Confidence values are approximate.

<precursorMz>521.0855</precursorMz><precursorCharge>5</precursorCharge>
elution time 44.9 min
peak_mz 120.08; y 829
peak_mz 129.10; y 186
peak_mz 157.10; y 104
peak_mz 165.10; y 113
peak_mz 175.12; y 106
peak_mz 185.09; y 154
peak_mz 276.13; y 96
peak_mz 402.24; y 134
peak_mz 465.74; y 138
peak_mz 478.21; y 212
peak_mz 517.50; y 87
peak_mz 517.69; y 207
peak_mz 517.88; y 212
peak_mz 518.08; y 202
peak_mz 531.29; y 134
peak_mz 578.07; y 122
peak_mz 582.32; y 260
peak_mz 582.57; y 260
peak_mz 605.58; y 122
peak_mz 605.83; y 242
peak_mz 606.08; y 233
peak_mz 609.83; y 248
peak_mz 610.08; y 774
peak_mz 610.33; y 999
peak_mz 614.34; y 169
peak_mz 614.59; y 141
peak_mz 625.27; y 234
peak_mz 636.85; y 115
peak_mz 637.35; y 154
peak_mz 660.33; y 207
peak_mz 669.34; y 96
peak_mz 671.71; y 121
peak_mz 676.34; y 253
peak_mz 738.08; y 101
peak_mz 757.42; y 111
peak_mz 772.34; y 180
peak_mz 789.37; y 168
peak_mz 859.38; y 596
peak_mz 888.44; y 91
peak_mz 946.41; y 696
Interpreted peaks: 120.08 is immonium F | 175.12 is y1 | 276.13 is b2 | 402.24 is y3 | 531.29 is y4 | 636.85 is y10^2 | 637.35 is y10^2 isotope | 660.33 is y5 | 738.08 is y18^3 | 757.42 is y12^2 | 772.34 is y6-17 | 789.37 is y6 | 888.44 is y7
Best match: FQNSLKELQLQKQKVEEELNR
Chance of being right: 99%
Alternatives: none
PTMs: none | Formula: C113H189N33O37 | Theoretical neutral mass: 2600.3922 Da | Precursor mass error: -0.4 ppm | Matched intensity: 25% | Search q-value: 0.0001 | Source protein: Desmoplakin (DSP, P15924) | Location: 1559-1579 | Protein's organism: Homo sapiens | Neutral mass: 2600.391 Da

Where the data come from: This one is from Homo sapiens. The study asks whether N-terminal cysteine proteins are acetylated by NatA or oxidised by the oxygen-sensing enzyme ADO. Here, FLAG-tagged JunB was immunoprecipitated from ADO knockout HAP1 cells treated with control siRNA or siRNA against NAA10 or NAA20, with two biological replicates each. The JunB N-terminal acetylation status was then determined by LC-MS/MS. Recorded for this sample: strain: HAP1; material: cells; genotype: ADO knockout, transfected with JUNB-FLAG plasmid; health: chronic myelogenous leukemia derived cell line; treatment: non-targeting control siRNA; dose: 25 nM siRNA; medium: IMDM; extract: JUNB-FLAG immunoprecipitation (Flag-Trap), Arg-C digest. The spectra come from Orbitrap Eclipse, and fragmentation was by HCD.